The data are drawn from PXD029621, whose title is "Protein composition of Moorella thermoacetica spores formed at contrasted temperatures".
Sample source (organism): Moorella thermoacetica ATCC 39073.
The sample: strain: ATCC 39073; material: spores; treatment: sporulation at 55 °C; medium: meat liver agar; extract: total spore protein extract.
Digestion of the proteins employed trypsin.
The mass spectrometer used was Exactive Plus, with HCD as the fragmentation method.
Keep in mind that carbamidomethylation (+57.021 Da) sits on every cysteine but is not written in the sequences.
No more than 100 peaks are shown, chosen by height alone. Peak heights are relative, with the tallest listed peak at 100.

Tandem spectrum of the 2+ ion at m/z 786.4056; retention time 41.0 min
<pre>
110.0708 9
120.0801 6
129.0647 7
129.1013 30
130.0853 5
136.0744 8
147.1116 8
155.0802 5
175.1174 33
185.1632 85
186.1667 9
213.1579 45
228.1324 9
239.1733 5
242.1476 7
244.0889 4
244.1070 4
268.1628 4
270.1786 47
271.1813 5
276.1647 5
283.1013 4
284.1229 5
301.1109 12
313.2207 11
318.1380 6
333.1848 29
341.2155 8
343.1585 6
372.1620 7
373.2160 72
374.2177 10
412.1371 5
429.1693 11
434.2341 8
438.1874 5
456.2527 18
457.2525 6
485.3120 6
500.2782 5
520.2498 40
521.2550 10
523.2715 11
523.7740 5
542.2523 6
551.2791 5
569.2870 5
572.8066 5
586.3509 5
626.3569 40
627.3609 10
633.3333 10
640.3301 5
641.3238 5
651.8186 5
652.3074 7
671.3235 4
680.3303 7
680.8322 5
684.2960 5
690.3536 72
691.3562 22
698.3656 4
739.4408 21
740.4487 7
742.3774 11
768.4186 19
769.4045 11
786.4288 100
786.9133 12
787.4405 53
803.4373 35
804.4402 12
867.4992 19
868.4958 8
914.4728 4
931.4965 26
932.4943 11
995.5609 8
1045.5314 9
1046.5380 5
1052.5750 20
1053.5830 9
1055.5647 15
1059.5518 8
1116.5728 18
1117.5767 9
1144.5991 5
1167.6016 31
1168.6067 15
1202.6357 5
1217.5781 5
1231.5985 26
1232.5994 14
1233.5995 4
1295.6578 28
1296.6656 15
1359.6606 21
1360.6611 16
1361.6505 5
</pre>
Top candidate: LVGADGQQLGIM[Oxidation]PTR [90%]
Mass error: -10.9 ppm; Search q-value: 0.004; From protein: Translation initiation factor IF-3 (infC, Q2RHN0); Organism: Moorella thermoacetica
Fragment assignments: y1 175.1174, y2 276.1647, y3 373.2160, y4 520.2498, y5 633.3333, y6 690.3536, y7 803.4373, y8 931.4965, y9 1059.5518, y10 1116.5728, y11 1231.5985, y12++ 651.8186, y13 1359.6606, y13++ 680.3303, b2 213.1579, b3 270.1786, b4 341.2155, b7 641.3238, y4-CH4SO 456.2527, y6-CH4SO 626.3569, y7-CH4SO 739.4408, y8-CH4SO 867.4992, y8-NH3 914.4728, y9-CH4SO 995.5609, y10-CH4SO 1052.5750, y11-CH4SO 1167.6016, y13-CH4SO 1295.6578, y13-H2O++ 671.3235, a2 185.1632, a4 313.2207, internal GA 129.0647, internal VGA 228.1324, internal QL 242.1476, internal GAD 244.0889, internal DGQ 301.1109, internal VGAD 343.1585, internal DGQQ 429.1693, a2 isotope 186.1667, b3 isotope 271.1813, y3 isotope 374.2177, y4-CH4SO isotope 457.2525, y4 isotope 521.2550, y6-CH4SO isotope 627.3609, y13++ isotope 680.8322, y6 isotope 691.3562, y7-CH4SO isotope 740.4487, y7 isotope 804.4402, y8-CH4SO isotope 868.4958, y8 isotope 932.4943, y10-CH4SO isotope 1053.5830, y10 isotope 1117.5767, y11-CH4SO isotope 1168.6067, y11 isotope 1232.5994, y11 2nd isotope 1233.5995, y13-CH4SO isotope 1296.6656, y13 isotope 1360.6611